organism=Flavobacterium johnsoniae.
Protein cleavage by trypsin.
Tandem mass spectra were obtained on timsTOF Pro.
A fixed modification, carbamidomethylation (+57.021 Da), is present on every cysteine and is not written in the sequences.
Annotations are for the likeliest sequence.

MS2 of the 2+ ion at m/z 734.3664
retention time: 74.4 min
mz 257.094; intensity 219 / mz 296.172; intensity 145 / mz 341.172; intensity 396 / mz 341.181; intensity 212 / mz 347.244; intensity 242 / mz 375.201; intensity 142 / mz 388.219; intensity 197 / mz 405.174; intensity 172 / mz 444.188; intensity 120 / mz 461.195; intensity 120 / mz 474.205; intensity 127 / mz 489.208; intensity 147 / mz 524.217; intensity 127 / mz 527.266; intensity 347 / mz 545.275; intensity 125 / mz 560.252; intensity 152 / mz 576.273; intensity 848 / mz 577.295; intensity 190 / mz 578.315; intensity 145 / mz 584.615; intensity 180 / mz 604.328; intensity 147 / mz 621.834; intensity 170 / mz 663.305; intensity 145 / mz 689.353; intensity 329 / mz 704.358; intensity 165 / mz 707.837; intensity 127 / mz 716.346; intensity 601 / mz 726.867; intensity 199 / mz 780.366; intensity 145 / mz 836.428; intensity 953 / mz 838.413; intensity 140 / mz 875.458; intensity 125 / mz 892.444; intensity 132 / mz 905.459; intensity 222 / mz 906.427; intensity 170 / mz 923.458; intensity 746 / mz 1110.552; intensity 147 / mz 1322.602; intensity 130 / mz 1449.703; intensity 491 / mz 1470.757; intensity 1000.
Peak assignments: {"b4-H2O": 341.181, "y3": 375.201, "b5-H2O": 527.266, "b5": 545.275, "y5": 576.273, "y6": 689.353, "y7": 836.428, "b8": 892.444, "y8-H2O": 905.459, "y8-NH3": 906.427, "y8": 923.458}
Best hit: IGSTWSFISNNNK
Confidence in the match: high, 90%
Not ruled out: -
Modifications: none
Chemical formula: C65H98N18O21
Precursor mass error: +1.9 ppm
Intensity explained: 40%
Bonds covered: 5 of 12
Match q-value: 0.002
From protein: Lipocalin-like domain-containing protein (SAMN05444388_103242, A0A1M5KWN4)
Protein's organism: Flavobacterium johnsoniae
Observed mass: 1466.718 Da
Specificity: one end was not made by the enzyme
Order not shown by the fragments: I1-W5, S9-N10, N11-K13